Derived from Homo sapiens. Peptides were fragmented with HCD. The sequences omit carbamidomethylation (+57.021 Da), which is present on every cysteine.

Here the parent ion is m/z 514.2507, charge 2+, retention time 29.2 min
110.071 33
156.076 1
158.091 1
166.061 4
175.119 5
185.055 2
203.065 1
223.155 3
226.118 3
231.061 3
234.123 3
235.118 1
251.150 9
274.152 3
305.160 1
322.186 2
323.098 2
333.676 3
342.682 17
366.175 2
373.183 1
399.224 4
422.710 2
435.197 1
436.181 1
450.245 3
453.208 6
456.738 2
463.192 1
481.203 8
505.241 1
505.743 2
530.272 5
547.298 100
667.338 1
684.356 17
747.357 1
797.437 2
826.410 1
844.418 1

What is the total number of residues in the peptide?
8 residues in total.

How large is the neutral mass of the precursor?
M = (m/z − 1.00728) × 2 = 1026.487 Da.

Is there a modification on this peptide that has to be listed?
None to report.

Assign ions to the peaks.
- 175.119: y1 +R
- 322.186: y2 +F
- 450.245: y3 +Q
- 547.298: y4 +P
- 274.152: y4++
- 684.356: y5 +H
- 342.682: y5++
- 797.437: y6 +I
- 399.224: y6++
- 456.738: y7++ +D
- 231.061: b2 +DD
- 481.203: b4 +IH
- 158.091: y1-NH3
- 305.160: y2-NH3
- 530.272: y4-NH3
- 463.192: b4-H2O
- 203.065: a2
- 453.208: a4
- 505.241: precursor-H2O++
- 223.155: IH-CO internal
- 226.118: PQ internal
- 235.118: HP internal
- 251.150: IH internal
- 366.175: DIH internal
- 373.183: PQF internal
- 110.071: immonium H

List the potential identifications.
1) DDIHPQFR (99%)

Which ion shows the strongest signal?
Peak at m/z 547.298, assigned y4: the last 4 residues (PQFR), charge 1+.

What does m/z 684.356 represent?
m/z 684.356 represents y5, namely the last 5 residues (HPQFR), charge 1+.

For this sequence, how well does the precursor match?
The m/z calculates to 514.2514, so the error is -1.4 ppm.

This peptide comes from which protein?
Protein N-terminal glutamine amidohydrolase (NTAQ1, Q96HA8), residues 120 to 127.